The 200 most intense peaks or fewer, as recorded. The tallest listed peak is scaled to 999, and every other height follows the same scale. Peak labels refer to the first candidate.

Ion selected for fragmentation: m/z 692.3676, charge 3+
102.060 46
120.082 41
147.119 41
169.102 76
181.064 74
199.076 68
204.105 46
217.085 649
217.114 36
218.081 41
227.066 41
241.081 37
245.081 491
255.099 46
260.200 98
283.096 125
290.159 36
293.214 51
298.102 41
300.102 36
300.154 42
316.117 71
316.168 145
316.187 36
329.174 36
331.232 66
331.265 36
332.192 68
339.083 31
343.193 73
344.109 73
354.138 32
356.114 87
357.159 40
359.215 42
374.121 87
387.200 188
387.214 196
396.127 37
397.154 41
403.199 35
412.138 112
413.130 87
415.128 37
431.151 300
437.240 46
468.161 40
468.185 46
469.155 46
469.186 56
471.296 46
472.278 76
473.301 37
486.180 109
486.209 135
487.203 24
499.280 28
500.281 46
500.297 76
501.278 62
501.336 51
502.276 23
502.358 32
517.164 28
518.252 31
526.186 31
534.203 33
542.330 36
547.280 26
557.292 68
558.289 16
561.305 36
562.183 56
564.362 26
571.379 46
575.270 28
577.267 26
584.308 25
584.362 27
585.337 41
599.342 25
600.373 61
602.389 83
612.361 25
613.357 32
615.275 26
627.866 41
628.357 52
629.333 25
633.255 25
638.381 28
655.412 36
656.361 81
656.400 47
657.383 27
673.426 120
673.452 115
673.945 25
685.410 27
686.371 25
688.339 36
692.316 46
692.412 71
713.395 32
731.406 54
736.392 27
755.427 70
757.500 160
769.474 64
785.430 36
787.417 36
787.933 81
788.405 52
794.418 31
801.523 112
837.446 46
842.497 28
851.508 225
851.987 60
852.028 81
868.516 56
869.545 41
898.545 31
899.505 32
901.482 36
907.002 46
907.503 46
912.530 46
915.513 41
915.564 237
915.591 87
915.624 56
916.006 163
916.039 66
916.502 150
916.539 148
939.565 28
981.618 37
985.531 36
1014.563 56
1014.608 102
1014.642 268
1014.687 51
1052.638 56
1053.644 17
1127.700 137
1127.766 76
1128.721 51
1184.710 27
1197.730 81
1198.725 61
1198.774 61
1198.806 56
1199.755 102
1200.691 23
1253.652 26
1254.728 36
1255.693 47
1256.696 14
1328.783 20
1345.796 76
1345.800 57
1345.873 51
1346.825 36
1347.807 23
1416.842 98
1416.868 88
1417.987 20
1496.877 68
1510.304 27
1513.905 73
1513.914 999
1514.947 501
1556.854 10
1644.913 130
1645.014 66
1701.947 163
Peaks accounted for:
| m/z | ion |
|---|---|
| 147.119 | y1 |
| 260.200 | y2 |
| 331.232 | y3 |
| 501.336 | y5 |
| 602.389 | y6 |
| 673.426 | y7 |
| 801.523 | y8 |
| 915.564 | y9 |
| 1014.642 | y10 |
| 1127.700 | y11 |
| 564.362 | y11 2+ |
| 1198.774 | y12 |
| 1345.800 | y13 |
| 1416.868 | y14 |
| 1513.914 | y15 |
| 1644.913 | y16 |
| 1701.947 | y17 |
| 851.508 | y17 2+ |
| 916.006 | y18 2+ |
| 245.081 | b2 |
| 374.121 | b3 |
| 431.151 | b4 |
| 562.183 | b5 |
| 584.362 | y6-H2O |
| 655.412 | y7-H2O |
| 656.400 | y7-NH3 |
| 898.545 | y9-NH3 |
| 1328.783 | y13-NH3 |
| 1496.877 | y15-NH3 |
| 842.497 | y17-H2O 2+ |
| 907.002 | y18-H2O 2+ |
| 227.066 | b2-H2O |
| 356.114 | b3-H2O |
| 413.130 | b4-H2O |
| 217.085 | a2 |
| 686.371 | p-H2O 3+ |
| 298.102 | int. EEG-H2O |
| 316.117 | int. EEG |
| 316.168 | int. PAF |
| 343.193 | int. ATGL |
| 357.159 | int. GMPA |
| 387.200 | int. PAFA |
| 500.281 | int. PAFAL |
| 120.082 | imm(F) |
| 907.503 | y18-H2O 2+ isotope |
| 916.502 | y18 2+ isotope |
| 1128.721 | y11 isotope |
| 1346.825 | y13 isotope |
| 1347.807 | y13 2nd isotope |
Assignment: DEEGMPAFALVNKATGLAIK 0.99
Mods: none | Calculated monoisotopic mass: 2074.0769 Da | Mass error: +2.0 ppm | Residues the ladder does not order: D1-E2, G16-L17

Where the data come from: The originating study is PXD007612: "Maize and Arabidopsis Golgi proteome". Organisms in this study: Arabidopsis thaliana and Zea mays. Cleavage enzyme: trypsin. For these measurements the instrument was TripleTOF 5600.